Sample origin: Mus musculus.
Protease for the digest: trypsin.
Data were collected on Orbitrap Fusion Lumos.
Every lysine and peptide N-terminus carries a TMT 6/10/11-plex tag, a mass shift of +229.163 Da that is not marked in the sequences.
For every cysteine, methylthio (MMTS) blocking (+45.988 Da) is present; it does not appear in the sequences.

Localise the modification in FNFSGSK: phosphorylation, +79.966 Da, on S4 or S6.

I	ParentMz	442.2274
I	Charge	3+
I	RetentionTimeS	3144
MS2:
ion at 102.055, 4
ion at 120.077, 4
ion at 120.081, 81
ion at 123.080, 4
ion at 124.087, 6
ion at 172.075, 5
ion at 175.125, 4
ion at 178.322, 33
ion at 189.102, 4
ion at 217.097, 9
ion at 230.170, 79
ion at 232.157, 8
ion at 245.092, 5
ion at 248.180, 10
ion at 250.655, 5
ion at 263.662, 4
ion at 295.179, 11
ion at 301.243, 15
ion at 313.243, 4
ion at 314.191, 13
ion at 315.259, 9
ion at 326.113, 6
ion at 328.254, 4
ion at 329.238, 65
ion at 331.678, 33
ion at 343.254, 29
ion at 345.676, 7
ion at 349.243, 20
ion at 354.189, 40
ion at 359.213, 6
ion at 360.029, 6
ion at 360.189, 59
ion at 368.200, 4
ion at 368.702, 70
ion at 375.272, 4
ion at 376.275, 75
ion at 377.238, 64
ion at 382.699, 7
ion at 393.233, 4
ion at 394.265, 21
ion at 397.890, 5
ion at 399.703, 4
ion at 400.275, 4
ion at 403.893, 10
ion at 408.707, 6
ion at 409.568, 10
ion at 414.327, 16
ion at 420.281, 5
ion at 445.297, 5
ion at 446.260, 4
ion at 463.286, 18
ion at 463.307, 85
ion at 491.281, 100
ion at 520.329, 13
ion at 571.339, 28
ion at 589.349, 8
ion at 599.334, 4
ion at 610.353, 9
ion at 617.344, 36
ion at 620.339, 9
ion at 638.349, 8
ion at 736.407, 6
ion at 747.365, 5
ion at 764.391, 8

The modification sits at S4, so the peptide is FNFS[+79.9663]GSK. For y2 2+ at 232.157, y2 at 463.307 and y3 at 520.329, S4 gives a match and placement on S6 gives none.

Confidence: confident
Identified fragments: 491.281: b2, 463.307: y2, 120.081: immonium F, 230.170: tag ion, 376.275: y1, 377.238: b1, 349.243: a1, 463.286: a2, 520.329: y3, 295.179: y4-H3PO4 2+, 409.568: precursor-H3PO4 3+, 610.353: a3, 620.339: b3-H2O, 589.349: y4-H3PO4, 232.157: y2 2+, 638.349: b3, 764.391: b5-H3PO4, 445.297: y2-H2O